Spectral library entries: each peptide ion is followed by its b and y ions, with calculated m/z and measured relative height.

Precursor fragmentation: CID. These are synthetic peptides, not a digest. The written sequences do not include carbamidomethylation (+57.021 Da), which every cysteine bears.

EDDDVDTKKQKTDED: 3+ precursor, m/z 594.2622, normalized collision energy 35
[245.077,11] b2;
[360.104,4] b3;
[378.114,1] y3;
[475.131,5] b4;
[496.256,2] y8++;
[523.735,1] b9++;
[546.780,8] y9++;
[574.199,1] b5;
[604.294,9] y10++;
[607.257,1] y5;
[653.828,11] y11++;
[702.336,17] b12++;
[711.341,28] y12++;
[735.316,1] y6;
[759.850,13] b13++;
[768.855,100] y13++;
[824.371,12] b14++;
[826.368,2] y14++;
[863.411,1] y7

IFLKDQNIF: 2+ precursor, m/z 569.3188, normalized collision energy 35
[166.086,12] y1;
[261.160,19] b2;
[279.170,3] y2;
[374.244,8] b3;
[393.213,2] y3;
[430.237,18] b7++;
[439.243,62] y7++;
[486.779,100] b8++;
[502.339,5] b4;
[521.272,1] y4;
[617.366,2] b5;
[636.299,3] y5;
[745.424,3] b6;
[764.394,8] y6;
[859.467,27] b7;
[877.478,25] y7;
[972.551,59] b8;
[1024.546,1] y8

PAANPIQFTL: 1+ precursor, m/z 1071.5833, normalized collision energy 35
[354.177,20] b4;
[451.230,5] b5;
[508.277,7] y4;
[564.314,24] b6;
[692.373,63] b7;
[718.413,75] y6;
[832.456,18] y7;
[839.441,100] b8;
[903.493,5] y8;
[940.489,77] b9

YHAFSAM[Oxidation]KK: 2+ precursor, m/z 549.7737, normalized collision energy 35
[301.130,67] b2;
[372.167,24] b3;
[412.673,2] b7++;
[468.242,48] y8++;
[493.280,5] y4;
[519.235,14] b4;
[580.312,12] y5;
[606.267,3] b5;
[727.381,30] y6;
[798.418,100] y7;
[824.340,7] b7;
[952.435,7] b8

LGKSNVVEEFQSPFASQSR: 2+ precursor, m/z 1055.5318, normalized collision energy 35
[386.240,2] b4;
[390.210,2] y3;
[477.242,16] y4;
[478.756,2] b9++;
[500.283,4] b5;
[548.279,8] y5;
[552.290,1] b10++;
[599.351,20] b6;
[695.347,5] y6;
[698.420,21] b7;
[792.400,87] y7;
[805.894,1] y14++;
[827.462,20] b8;
[860.931,1] b16++;
[862.916,3] y15++;
[879.432,100] y8;
[906.432,1] y16++;
[956.505,25] b9;
[968.476,2] b18++;
[970.479,25] y17++;
[998.990,11] y18++;
[1007.490,48] y9;
[1103.573,18] b10;
[1154.559,68] y10;
[1231.632,54] b11;
[1283.601,67] y11;
[1318.664,42] b12;
[1412.644,93] y12;
[1415.717,1] b13;
[1511.713,77] y13;
[1562.785,10] b14;
[1610.781,13] y14;
[1633.822,15] b15;
[1720.854,6] b16;
[1724.824,11] y15;
[1811.856,19] y16;
[1848.913,4] b17;
[1935.945,4] b18

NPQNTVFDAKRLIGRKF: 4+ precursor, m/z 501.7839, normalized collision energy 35
[363.573,74] y9+++;
[401.916,7] y10+++;
[445.290,26] y7++;
[450.282,7] y3;
[450.938,48] y11+++;
[483.961,19] y12+++;
[509.338,4] y8++;
[517.644,15] y13+++;
[544.856,15] y9++;
[555.252,37] b5;
[598.344,30] y15+++;
[602.370,22] y10++;
[613.683,4] b16+++;
[620.388,4] y5;
[630.695,56] y16+++;
[636.328,4] b11++;
[654.321,4] b6;
[675.904,100] y11++;
[725.438,4] y12++

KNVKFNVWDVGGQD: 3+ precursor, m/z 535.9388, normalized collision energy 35
[243.145,6] b2;
[262.103,4] y2;
[319.125,3] y3;
[342.214,3] b3;
[376.146,7] y4;
[415.748,5] b7++;
[470.309,5] b4;
[475.215,3] y5;
[508.787,6] b8++;
[566.301,16] b9++;
[590.242,2] y6;
[615.835,88] b10++;
[617.377,10] b5;
[644.346,76] b11++;
[672.857,53] b12++;
[682.336,10] y12++;
[731.420,2] b6;
[736.886,100] b13++;
[739.357,2] y13++;
[776.321,2] y7

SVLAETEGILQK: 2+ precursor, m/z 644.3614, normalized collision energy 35
[187.108,4] b2;
[275.171,7] y2;
[300.192,17] b3;
[371.229,17] b4;
[388.255,53] y3;
[459.251,4] y8++;
[494.769,3] y9++;
[500.271,14] b5;
[501.340,24] y4;
[551.311,100] y10++;
[558.361,56] y5;
[601.319,17] b6;
[687.404,50] y6;
[730.362,16] b7;
[787.383,11] b8;
[788.451,54] y7;
[900.467,39] b9;
[917.494,51] y8;
[988.531,50] y9;
[1013.551,16] b10;
[1101.615,27] y10;
[1141.610,19] b11

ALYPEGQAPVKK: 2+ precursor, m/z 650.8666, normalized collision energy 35
[275.208,4] y2;
[348.192,6] b3;
[428.748,2] y8++;
[471.329,10] y4;
[477.274,100] y9++;
[542.366,4] y5;
[558.806,95] y10++;
[574.287,3] b5;
[615.348,2] y11++;
[670.425,1] y6;
[727.446,14] y7;
[759.367,1] b7;
[830.404,6] b8;
[856.489,5] y8;
[953.541,85] y9;
[1026.526,3] b10;
[1116.605,6] y10;
[1154.620,3] b11

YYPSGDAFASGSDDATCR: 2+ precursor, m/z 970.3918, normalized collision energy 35
[484.691,2] y9++;
[507.234,4] y4;
[622.261,5] y5;
[737.288,2] y6;
[754.304,1] b7;
[807.328,100] y16++;
[824.320,2] y7;
[881.342,7] y8;
[888.860,2] y17++;
[901.373,4] b8;
[1039.411,9] y10;
[1059.442,2] b10;
[1186.479,5] y11;
[1257.516,4] y12;
[1318.522,1] b13;
[1429.565,1] y14;
[1613.650,3] y16

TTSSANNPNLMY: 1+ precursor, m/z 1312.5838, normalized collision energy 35
[540.249,2] y4;
[562.247,2] b6;
[637.301,61] y5;
[676.290,16] b7;
[751.344,18] y6;
[773.342,4] b8;
[865.387,9] y7;
[887.385,8] b9;
[936.424,5] y8;
[1000.469,60] b10;
[1023.456,12] y9;
[1110.488,17] y10;
[1131.510,100] b11

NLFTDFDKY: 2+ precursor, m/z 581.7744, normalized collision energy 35
[182.081,9] y1;
[228.134,23] b2;
[310.176,5] y2;
[375.203,33] b3;
[425.203,4] y3;
[468.211,7] y7++;
[476.250,8] b4;
[491.237,19] b8++;
[524.753,5] y8++;
[572.271,54] y4;
[591.277,2] b5;
[687.298,11] y5;
[738.346,4] b6;
[788.346,48] y6;
[853.373,8] b7;
[935.415,100] y7;
[981.468,24] b8

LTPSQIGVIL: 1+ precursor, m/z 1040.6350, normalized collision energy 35
[514.360,3] y5;
[527.282,4] b5;
[640.366,15] b6;
[642.419,3] y6;
[697.388,5] b7;
[796.456,75] b8;
[826.503,86] y8;
[909.540,100] b9